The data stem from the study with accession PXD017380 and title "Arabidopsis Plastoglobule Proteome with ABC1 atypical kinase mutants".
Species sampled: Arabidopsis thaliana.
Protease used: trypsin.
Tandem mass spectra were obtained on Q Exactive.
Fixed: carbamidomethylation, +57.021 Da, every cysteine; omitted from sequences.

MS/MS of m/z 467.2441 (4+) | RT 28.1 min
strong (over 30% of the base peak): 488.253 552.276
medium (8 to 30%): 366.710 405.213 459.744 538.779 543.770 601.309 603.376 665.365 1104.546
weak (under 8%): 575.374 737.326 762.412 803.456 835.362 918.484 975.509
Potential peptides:
* IRPVHEADGEPLFETR [99%]
Mods: none
Formula: C82H128N24O26
Theoretical neutral mass: 1864.9432 Da
Error: +2.2 ppm
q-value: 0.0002
Observed mass: 1864.947 Da
Annotation:
405.213 → y3
552.276 → y4
665.365 → y5
762.412 → y6
603.376 → b5
366.710 → b6++
803.456 → b7
918.484 → b8
459.744 → b8++
975.509 → b9
488.253 → b9++
1104.546 → b10
601.309 → b11++
543.770 → b10-H2O++